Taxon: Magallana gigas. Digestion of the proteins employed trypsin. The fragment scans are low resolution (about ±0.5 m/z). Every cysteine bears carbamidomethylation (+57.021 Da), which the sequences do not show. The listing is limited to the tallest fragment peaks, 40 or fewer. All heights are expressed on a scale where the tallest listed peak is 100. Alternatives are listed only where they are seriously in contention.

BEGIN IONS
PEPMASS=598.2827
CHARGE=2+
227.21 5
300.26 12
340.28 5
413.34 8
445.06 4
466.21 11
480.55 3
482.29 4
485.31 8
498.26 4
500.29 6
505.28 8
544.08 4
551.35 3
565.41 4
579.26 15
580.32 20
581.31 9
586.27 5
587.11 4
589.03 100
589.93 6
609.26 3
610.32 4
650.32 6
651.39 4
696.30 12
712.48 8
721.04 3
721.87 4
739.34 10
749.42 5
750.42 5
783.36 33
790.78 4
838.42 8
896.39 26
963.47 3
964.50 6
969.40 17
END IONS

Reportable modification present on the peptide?
No modification to report.

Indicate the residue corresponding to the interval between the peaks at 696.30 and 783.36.
It works out to 87.06, which fits serine (S) (residue mass 87.03).

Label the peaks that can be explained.
609.26 (y5), 696.30 (y6 +S), 783.36 (y7 +S), 896.39 (y8 +L), 505.28 (y9++ +I), 300.26 (b3 +DAI), 413.34 (b4 +L), 500.29 (b5 +S), 964.50 (b9), 482.29 (b5-H2O), 589.03 (precursor-H2O++)

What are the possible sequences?
DAILSSDDFGR, very high

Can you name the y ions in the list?
y5, y6, y7, y8 and y9.

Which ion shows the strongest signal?
The annotation at m/z 589.03 is precursor-H2O++, which stands for the whole peptide after loss of water.

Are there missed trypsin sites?
None present.